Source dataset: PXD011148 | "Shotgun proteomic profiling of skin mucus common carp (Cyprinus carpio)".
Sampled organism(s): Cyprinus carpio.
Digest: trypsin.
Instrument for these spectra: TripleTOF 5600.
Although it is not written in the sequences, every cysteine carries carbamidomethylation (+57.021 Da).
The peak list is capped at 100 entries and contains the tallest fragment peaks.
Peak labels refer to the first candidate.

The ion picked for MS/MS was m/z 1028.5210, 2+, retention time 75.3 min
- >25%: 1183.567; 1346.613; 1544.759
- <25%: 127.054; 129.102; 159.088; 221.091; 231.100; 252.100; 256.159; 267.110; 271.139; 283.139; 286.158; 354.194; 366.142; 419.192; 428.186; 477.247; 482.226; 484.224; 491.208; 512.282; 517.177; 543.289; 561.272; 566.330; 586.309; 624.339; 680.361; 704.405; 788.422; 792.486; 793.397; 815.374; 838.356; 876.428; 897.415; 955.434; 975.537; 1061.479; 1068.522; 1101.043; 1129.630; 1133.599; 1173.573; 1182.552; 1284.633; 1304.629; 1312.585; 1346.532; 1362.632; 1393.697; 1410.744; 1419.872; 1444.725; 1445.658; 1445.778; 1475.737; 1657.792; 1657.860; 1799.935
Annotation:
y8+	955.434
y9+	1068.522
y10+	1183.567
y11+	1346.613
y13+	1544.759
y14+	1657.860
y16+	1799.935
b6+	512.282
AQA internal	271.139
Sequences that fit:
1. GAQAAIVVYDITNTDTFTR (confidence 90%)
PTMs: none | Theoretical neutral mass: 2055.0273 Da | Intensity explained: 26% | Precursor neutral mass: 2055.027 Da